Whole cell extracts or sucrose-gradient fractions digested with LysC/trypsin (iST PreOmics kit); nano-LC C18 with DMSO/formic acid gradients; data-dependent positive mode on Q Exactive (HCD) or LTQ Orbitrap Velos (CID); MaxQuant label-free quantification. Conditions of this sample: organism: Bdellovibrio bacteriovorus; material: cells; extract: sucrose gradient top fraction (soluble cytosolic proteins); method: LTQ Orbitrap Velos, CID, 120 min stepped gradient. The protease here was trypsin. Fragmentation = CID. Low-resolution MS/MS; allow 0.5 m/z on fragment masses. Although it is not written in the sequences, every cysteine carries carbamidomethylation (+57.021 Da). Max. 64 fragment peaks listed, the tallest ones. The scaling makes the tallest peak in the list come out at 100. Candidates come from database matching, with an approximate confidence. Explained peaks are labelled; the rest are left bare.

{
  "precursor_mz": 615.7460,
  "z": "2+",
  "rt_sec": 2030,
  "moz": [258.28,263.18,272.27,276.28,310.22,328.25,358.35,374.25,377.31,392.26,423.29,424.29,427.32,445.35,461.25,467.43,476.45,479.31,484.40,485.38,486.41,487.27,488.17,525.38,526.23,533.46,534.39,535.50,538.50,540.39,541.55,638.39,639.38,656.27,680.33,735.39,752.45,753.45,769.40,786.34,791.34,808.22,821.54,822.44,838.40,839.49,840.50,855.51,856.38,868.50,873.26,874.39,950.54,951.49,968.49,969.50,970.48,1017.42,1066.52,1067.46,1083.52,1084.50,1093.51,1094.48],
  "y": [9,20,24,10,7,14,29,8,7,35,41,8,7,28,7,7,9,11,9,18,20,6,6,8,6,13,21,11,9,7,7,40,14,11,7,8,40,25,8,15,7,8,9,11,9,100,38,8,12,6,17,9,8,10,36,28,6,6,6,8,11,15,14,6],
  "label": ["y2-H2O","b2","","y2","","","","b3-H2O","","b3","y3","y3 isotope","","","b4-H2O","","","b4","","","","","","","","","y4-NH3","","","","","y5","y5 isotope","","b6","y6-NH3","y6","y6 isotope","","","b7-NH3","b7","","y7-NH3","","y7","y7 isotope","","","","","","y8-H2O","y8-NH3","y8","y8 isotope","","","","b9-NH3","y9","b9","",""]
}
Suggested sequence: M[Oxidation]DESNSQFEK (0.90)
Mods: oxidation on M1 | Molecular formula: C49H75N13O22S | Intensity explained: 60% | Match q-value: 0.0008 | Protein's organism: Bdellovibrio bacteriovorus | Neutral mass: 1229.477 Da